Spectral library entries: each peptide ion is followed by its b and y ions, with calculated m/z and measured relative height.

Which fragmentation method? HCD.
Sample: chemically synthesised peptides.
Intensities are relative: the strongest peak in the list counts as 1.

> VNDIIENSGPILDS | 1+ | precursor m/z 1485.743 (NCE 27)
<214.119, 0.06> <b2>
<329.146, 0.77> <b3>
<334.161, 0.10> <y3>
<442.230, 0.98> <b4>
<544.298, 1.00> <y5>
<555.314, 0.50> <b5>
<601.319, 0.57> <y6>
<684.356, 0.45> <b6>
<688.351, 0.43> <y7>
<798.399, 0.43> <b7>
<802.394, 0.66> <y8>
<885.431, 0.66> <b8>
<931.437, 0.48> <y9>
<942.453, 0.33> <b9>
<1039.505, 0.14> <b10>
<1044.521, 0.23> <y10>
<1152.589, 0.32> <b11>
<1265.674, 0.24> <b12>
<1380.701, 0.10> <b13>

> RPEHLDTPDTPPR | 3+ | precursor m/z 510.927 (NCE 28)
<175.119, 0.03> <y1>
<185.116, 0.01> <y3^2+>
<254.161, 0.03> <b2>
<260.635, 0.10> <b4^2+>
<272.172, 0.02> <y2>
<317.177, 0.09> <b5^2+>
<341.680, 0.48> <y6^2+>
<369.224, 0.16> <y3>
<374.690, 0.69> <b6^2+>
<383.204, 0.07> <b3>
<392.203, 0.11> <y7^2+>
<425.214, 0.36> <b7^2+>
<470.272, 0.38> <y4>
<473.741, 0.03> <b8^2+>
<506.259, 0.02> <y9^2+>
<520.263, 0.33> <b4>
<531.254, 0.15> <b9^2+>
<574.788, 0.02> <y10^2+>
<581.778, 0.02> <b10^2+>
<585.299, 0.16> <y5>
<633.347, 0.05> <b5>
<678.831, 0.16> <b12^2+>
<682.352, 0.54> <y6>
<687.836, 1.00> <y12^2+>
<748.374, 0.16> <b6>
<783.400, 0.12> <y7>
<849.421, 0.19> <b7>
<898.427, 0.11> <y8>

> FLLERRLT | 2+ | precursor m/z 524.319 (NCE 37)
<120.066, 0.12> <y1>
<261.160, 0.92> <b2>
<273.180, 0.76> <y4^2+>
<337.701, 0.04> <y5^2+>
<374.244, 0.08> <b3>
<389.251, 0.14> <y3>
<394.243, 0.40> <y6^2+>
<408.248, 1.00> <b6^2+>
<450.785, 0.53> <y7^2+>
<464.790, 0.15> <b7^2+>
<545.352, 0.10> <y4>
<659.388, 0.06> <b5>
<674.394, 0.04> <y5>
<787.478, 0.10> <y6>
<900.562, 0.01> <y7>

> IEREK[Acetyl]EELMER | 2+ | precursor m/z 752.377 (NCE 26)
<175.119, 0.75> <y1>
<435.202, 0.09> <y3>
<548.286, 0.16> <y4>
<631.314, 1.00> <y9^2+>
<677.329, 0.37> <y5>
<827.426, 0.13> <b6>
<956.468, 0.41> <b7>
<976.477, 0.18> <y7>
<1069.552, 0.51> <b8>
<1105.519, 0.17> <y8>
<1200.593, 0.34> <b9>
<1329.635, 0.67> <b10>

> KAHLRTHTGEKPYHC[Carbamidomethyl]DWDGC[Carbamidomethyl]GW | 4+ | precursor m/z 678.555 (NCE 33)
<200.139, 0.08> <b2>
<205.097, 0.98> <y1>
<262.119, 1.00> <y2>
<303.695, 0.01> <b5^2+>
<337.198, 0.06> <b3>
<420.570, 0.01> <b11^3+>
<422.149, 0.06> <y3>
<422.749, 0.14> <b7^2+>
<450.282, 0.04> <b4>
<473.272, 0.06> <b8^2+>
<501.783, 0.04> <b9^2+>
<552.962, 0.08> <b14^3+>
<566.305, 0.14> <b10^2+>
<606.306, 0.06> <b15^3+>
<606.383, 0.03> <b5>
<630.352, 0.18> <b11^2+>
<644.648, 0.28> <b16^3+>
<706.674, 0.09> <b17^3+>
<745.017, 0.24> <b18^3+>
<760.410, 0.05> <b13^2+>
<764.024, 0.23> <b19^3+>
<817.367, 0.05> <b20^3+>
<828.940, 0.14> <b14^2+>
<836.375, 0.05> <b21^3+>
<844.490, 0.06> <b7>
<908.955, 0.02> <b15^2+>
<966.468, 0.08> <b16^2+>
<1059.508, 0.02> <b17^2+>
<1131.602, 0.06> <b10>
<1145.532, 0.06> <b19^2+>
<1259.697, 0.03> <b11>

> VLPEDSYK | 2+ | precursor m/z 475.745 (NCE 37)
<147.113, 0.31> <y1>
<213.160, 0.20> <b2>
<310.176, 0.23> <y2>
<369.669, 0.52> <y6^2+>
<397.208, 0.38> <y3>
<512.235, 0.44> <y4>
<641.278, 0.47> <y5>
<738.330, 1.00> <y6>
<851.415, 0.03> <y7>